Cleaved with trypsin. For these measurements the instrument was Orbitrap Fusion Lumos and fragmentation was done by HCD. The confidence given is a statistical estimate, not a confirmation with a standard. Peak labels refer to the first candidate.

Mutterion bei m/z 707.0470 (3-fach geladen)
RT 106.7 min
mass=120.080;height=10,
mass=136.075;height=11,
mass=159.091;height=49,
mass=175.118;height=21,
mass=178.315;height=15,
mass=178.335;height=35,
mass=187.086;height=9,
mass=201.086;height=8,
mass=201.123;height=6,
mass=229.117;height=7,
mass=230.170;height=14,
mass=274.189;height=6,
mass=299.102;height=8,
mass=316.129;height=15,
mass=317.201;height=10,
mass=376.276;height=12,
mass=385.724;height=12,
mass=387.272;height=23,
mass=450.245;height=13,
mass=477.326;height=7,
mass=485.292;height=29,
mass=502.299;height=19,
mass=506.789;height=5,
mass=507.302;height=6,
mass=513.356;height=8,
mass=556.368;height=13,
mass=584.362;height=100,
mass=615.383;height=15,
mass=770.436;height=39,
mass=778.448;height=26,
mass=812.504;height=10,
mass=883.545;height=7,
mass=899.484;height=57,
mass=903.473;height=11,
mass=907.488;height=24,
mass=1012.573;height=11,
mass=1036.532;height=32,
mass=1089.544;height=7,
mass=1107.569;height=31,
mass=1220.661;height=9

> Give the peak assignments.
175.118 → y1
274.189 → y2
387.272 → y3
502.299 → y4
615.383 → y5
778.448 → y6
907.488 → y7
1036.532 → y8
1107.569 → y9
1220.661 → y10
317.201 → b1
485.292 → b3
584.362 → b4
770.436 → b5
899.484 → b6
1012.573 → b7
556.368 → a4
201.086 → AE internal
201.123 → LD-CO internal
229.117 → LD internal
316.129 → WE internal
136.075 → imm(Y)
159.091 → imm(W)
230.170 → intact tag

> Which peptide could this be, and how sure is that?
[TMT6plex]-SPAVWELAEEYLDIVR
Confidence: almost certain

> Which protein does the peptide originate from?
tRNA-dihydrouridine(16/17) synthase [NAD(P)(+)]-like (DUS1L, Q6P1R4), residues 246 to 261.

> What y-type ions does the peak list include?
y1, y2, y3, y4, y5, y6, y7, y8, y9 and y10.

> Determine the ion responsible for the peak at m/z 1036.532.
The signal at m/z 1036.532 corresponds to y8, namely the last 8 residues (EEYLDIVR), charge 1+.

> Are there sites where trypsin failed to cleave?
None were missed.